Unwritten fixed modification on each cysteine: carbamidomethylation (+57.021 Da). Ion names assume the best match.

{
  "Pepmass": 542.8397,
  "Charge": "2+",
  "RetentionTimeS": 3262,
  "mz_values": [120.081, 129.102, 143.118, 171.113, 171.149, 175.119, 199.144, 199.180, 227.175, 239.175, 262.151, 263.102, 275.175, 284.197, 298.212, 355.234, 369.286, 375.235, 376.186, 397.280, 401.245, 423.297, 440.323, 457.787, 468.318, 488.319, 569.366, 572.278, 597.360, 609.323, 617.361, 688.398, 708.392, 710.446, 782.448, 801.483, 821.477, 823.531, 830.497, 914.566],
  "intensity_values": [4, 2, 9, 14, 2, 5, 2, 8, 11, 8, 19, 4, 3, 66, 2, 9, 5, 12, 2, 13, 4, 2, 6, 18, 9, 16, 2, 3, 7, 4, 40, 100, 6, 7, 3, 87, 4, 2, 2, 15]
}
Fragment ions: y1 +R = 175.119, y2 +S = 262.151, y3 +L = 375.235, y4 +I = 488.319, y5 +E = 617.361, y6 +A = 688.398, y7 +L = 801.483, y7++ = 401.245, y8 +I = 914.566, y8++ = 457.787, b2 +GL = 171.113, b3 +I = 284.197, b4 +L = 397.280, b5 +A = 468.318, b6 +E = 597.360, b7 +I = 710.446, b8 +L = 823.531, a2 = 143.118, a4 = 369.286, a5 = 440.323, a6 = 569.366, LI-CO internal = 199.180, LI internal = 227.175, ILA internal = 298.212
Peptide: GLILAEILSR
Est. probability: 99%
Alternatives: none in contention
Molecular formula: C49H89N13O14; Theoretical neutral mass: 1083.6652 Da; Error: -0.3 ppm; Bond coverage: 8 of 9

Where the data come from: Sample conditions: run type: standard. Frag. method: HCD. No biological sample was used; the peptides were synthesised.